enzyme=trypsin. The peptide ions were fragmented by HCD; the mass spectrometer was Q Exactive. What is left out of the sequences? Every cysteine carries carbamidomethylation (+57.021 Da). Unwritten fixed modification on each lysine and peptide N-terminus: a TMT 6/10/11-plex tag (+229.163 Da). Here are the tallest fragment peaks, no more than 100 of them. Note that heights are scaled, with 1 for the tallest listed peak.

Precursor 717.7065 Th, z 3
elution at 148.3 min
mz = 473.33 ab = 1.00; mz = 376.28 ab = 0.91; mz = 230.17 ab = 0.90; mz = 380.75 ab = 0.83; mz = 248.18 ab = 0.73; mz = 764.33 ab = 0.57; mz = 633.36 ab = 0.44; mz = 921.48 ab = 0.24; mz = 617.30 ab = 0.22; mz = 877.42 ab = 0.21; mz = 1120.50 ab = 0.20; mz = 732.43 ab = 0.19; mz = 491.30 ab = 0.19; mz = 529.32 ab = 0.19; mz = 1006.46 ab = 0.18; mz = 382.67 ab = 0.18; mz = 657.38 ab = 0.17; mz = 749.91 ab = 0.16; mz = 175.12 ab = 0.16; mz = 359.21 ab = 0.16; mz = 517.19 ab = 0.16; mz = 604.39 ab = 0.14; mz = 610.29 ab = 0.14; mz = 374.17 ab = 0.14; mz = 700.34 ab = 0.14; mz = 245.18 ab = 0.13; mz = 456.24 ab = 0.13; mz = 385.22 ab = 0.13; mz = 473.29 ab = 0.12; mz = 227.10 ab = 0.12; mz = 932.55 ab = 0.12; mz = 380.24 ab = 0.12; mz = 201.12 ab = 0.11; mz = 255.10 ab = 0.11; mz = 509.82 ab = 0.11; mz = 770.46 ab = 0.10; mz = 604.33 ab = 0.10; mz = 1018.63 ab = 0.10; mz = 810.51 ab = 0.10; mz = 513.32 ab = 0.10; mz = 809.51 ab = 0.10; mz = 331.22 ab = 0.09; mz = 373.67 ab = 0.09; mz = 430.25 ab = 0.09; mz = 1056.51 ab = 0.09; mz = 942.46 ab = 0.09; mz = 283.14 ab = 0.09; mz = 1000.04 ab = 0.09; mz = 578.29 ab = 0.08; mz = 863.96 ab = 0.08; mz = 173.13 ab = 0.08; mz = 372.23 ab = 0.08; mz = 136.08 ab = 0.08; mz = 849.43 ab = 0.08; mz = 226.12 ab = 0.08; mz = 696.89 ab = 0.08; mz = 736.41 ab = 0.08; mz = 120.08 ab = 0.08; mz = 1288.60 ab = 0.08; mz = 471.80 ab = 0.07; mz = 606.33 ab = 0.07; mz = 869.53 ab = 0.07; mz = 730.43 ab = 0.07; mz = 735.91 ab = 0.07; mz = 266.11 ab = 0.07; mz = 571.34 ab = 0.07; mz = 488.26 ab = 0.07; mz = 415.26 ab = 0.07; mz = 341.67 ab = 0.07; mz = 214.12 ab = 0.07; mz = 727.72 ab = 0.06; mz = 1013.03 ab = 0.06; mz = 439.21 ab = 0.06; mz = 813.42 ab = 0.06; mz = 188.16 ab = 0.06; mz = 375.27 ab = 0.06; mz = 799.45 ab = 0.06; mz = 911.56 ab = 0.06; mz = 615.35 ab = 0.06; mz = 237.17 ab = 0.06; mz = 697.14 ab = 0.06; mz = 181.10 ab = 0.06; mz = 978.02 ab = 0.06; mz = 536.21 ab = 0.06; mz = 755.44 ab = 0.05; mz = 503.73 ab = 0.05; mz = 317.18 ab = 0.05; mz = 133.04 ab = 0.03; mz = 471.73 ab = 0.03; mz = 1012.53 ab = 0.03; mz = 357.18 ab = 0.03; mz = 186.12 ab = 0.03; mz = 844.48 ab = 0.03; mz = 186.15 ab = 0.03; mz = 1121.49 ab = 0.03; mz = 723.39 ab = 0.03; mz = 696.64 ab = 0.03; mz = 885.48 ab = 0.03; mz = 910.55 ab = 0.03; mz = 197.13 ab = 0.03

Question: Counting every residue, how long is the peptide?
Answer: The peptide has 14 residues.

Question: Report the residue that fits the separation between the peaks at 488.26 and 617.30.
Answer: Gap of 129.04 observed, consistent with residue mass 129.04 for glutamate (E).

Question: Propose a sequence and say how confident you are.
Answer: EEEM(+15.99)LENVSLVCPK
Estimated confidence: very high
Alternatives: -

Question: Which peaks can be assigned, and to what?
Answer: 133.04 is imm C(cam), 230.17 is tag ion, 237.17 is y2++, 317.18 is y3++, 331.22 is a1, 357.18 is internal-LEN, 359.21 is b1, 376.28 is y1, 456.24 is internal-LENV, 473.33 is y2, 488.26 is b2, 615.35 is y3-H2O, 617.30 is b3, 633.36 is y3, 700.34 is b4-CH4SO, 732.43 is y4, 764.33 is b4, 813.42 is b5-CH4SO, 849.43 is a5, 877.42 is b5, 932.55 is y6, 942.46 is b6-CH4SO, 1006.46 is b6, 1056.51 is b7-CH4SO, 1120.50 is b7, 1288.60 is b9-H2O